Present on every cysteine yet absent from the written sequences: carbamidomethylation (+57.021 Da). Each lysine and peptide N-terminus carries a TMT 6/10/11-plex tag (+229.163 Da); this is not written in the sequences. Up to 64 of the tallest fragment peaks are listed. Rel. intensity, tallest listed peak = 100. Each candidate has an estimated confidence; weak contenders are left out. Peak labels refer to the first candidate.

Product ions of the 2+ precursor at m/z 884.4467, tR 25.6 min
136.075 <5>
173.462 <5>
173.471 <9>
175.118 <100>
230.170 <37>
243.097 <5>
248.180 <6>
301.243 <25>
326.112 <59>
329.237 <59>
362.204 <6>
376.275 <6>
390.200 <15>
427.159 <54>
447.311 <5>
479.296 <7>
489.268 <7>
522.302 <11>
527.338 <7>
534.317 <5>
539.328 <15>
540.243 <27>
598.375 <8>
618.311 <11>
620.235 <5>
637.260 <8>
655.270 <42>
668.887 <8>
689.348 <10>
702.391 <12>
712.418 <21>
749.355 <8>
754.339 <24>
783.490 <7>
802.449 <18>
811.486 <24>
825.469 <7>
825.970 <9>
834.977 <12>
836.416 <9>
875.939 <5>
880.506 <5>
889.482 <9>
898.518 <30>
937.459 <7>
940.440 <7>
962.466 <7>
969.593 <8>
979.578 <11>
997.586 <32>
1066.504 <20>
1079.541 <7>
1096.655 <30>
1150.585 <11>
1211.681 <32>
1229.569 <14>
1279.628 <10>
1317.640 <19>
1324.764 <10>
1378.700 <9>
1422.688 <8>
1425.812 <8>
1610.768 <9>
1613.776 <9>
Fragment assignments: imm. Y (136.075), y1+ (175.118), intact tag (230.170), a1+ (362.204), b1+ (390.200), b2+ (489.268), y5-NH3+ (522.302), y5+ (539.328), b3+ (618.311), b4+ (689.348), y6+ (702.391), b5+ (836.416), parent-NH3++ (875.939), b6+ (937.459), b7+ (1066.504), y9+ (1079.541), y10+ (1150.585), b8+ (1229.569), y11+ (1279.628), y12+ (1378.700)
Best match: CVEAFTEYPPLGR
Probability correct: 0.99
Runners-up: none
Mods: only the fixed ones
Calculated monoisotopic mass: 1766.8864 Da
Matched intensity: 31%
Protein: Elongation factor 1-alpha (CTHT_0012210, G0S136)
Measured neutral mass: 1766.879 Da

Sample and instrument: The biological source of the sample is Thermochaetoides thermophila. Conditions of this sample: strain: CGMCC 3.17990; material: mycelium; medium: CCM medium; time: 3 days growth; temperature: 30, 50 and 55 °C mixed in one TMT set; fraction: 3. The protein sample was treated with trypsin for digestion. Instrument: Q Exactive Plus; fragmentation: HCD.